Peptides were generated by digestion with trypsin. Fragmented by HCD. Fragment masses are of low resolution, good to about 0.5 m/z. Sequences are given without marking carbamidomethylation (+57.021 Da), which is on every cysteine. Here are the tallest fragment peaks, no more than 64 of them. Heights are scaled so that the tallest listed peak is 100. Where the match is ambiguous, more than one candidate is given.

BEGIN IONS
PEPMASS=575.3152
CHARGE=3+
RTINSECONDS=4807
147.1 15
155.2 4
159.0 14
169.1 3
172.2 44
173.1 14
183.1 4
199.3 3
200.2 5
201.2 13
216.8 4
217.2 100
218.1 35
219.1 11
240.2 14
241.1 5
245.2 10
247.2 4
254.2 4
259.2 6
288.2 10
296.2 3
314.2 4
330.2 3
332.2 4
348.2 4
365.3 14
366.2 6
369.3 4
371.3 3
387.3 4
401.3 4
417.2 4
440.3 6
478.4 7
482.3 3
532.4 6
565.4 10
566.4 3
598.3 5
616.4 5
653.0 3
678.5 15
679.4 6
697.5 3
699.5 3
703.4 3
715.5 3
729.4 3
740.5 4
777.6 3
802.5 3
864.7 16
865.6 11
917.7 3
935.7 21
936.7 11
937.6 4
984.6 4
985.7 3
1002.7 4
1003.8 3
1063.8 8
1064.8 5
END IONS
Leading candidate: MLSAEEKASVLSLFAK (firm, 99%)
PTMs: none
Monoisotopic mass: 1722.9226 Da
Precursor error: +0.7 ppm
Intensity explained: 50%
Bonds covered: 11 of 15
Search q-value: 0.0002
Stretches of unproven order: M1-L2, A4-E6, F14-A15
Fragment matches:
217.2 a2
935.7 y9
864.7 y8
147.1 y1
678.5 y6
365.3 y3
201.2 y2-NH3
936.7 y9 isotope
865.6 y8 isotope
565.4 y5
245.2 b2
1063.8 y10
478.4 y4
679.4 y6 isotope
1064.8 y10 isotope
314.2 b3-H2O
740.5 y14^2+
332.2 b3
777.6 y7
566.4 y5 isotope